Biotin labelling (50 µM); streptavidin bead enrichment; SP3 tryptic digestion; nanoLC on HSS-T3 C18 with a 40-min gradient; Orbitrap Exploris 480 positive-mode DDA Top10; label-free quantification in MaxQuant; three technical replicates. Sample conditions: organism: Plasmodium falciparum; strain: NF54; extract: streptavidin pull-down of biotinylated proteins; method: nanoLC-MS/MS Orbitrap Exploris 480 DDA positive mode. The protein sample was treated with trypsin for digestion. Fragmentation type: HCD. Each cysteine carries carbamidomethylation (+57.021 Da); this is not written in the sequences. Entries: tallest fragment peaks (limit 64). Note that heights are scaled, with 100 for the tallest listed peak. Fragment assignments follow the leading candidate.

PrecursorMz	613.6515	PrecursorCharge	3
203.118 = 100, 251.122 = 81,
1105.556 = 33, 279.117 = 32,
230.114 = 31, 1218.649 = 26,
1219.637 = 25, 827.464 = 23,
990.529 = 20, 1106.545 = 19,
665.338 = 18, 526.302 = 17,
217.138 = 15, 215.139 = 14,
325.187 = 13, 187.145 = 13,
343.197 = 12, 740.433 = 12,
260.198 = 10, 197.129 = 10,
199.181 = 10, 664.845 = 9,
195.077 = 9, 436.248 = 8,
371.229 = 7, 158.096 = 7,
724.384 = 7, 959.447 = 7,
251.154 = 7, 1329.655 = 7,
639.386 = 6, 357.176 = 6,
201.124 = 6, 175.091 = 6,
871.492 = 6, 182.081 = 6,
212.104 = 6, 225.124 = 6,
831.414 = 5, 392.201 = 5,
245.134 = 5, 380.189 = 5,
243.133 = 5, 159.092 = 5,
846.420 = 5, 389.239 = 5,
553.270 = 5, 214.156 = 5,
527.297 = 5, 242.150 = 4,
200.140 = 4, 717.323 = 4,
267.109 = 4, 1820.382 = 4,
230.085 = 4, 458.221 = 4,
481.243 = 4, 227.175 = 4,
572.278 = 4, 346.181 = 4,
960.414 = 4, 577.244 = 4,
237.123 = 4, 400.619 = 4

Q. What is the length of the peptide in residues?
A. The peptide has 15 residues.

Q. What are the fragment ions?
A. y2 +IK (260.198); y3 +E (389.239); y4 +H (526.302); y5 +L (639.386); y6 +T (740.433); y7 +S (827.464); y8 +Y (990.529); y9 +D (1105.556); y10 +L (1218.649); y12 2+ +TQ (724.384); b2 +FM (279.117); b3 +I (392.201); y3-H2O (371.229); y11-H2O 2+ (664.845); y11-NH3 2+ (665.338); b7-H2O (831.414); a2 (251.122); int(IT-CO) (187.145); int(IT-H2O) (197.129); int(TQ-H2O) (212.104); int(QL-CO) (214.156); int(IT) (215.139); int(MI-CO) (217.138); int(EI-H2O) (225.124); int(TQ) (230.114); int(QL) (242.150); int(EI) (243.133); int(MI) (245.134); int(HE) (267.109); int(ITQ-H2O) (325.187); int(ITQ) (343.197); int(MIT) (346.181); int(QLD) (357.176); int(TLHE) (481.243)

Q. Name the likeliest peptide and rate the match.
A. FMITQLDYSTLHEIK
Posterior probability: 99%
Could also be: none in contention